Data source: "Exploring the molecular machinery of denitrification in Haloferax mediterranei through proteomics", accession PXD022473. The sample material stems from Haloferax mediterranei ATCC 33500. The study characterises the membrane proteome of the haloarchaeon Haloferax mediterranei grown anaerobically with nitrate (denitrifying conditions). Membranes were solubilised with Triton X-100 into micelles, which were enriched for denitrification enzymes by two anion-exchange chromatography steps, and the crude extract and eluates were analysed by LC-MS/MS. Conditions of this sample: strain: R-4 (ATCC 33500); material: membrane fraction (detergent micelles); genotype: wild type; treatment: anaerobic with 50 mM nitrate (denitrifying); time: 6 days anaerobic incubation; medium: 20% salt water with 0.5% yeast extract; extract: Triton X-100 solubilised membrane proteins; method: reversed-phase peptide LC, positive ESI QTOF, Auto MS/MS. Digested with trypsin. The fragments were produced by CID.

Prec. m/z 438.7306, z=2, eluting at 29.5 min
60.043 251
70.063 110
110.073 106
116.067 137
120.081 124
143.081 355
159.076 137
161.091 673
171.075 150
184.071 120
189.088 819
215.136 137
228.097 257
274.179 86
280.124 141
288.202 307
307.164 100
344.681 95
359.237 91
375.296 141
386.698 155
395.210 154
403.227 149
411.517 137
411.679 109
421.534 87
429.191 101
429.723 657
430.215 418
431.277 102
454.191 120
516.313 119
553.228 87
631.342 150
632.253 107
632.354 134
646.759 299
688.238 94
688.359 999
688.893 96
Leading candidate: STGDLDLR, 0.90
Elemental formula: C35H61N11O15 | Intensity explained: 65% | Backbone bonds with an ion: 6 of 7
Identified fragments:
60.043 251 imm S
70.063 110 unassigned
110.073 106 unassigned
116.067 137 unassigned
120.081 124 unassigned
143.081 355 unassigned
159.076 137 int(TG)
161.091 673 a2
171.075 150 b2-H2O
184.071 120 unassigned
189.088 819 b2
215.136 137 unassigned
228.097 257 b3-H2O
274.179 86 unassigned
280.124 141 unassigned
288.202 307 y2
307.164 100 y5-H2O++
344.681 95 y6++
359.237 91 unassigned
375.296 141 unassigned
386.698 155 y7-NH3++
395.210 154 y7++
403.227 149 y3
411.517 137 unassigned
411.679 109 unassigned
421.534 87 unassigned
429.191 101 unassigned
429.723 657 parent-H2O++
430.215 418 parent-NH3++
431.277 102 unassigned
454.191 120 unassigned
516.313 119 y4
553.228 87 unassigned
631.342 150 y5
632.253 107 unassigned
632.354 134 unassigned
646.759 299 unassigned
688.238 94 unassigned
688.359 999 y6
688.893 96 unassigned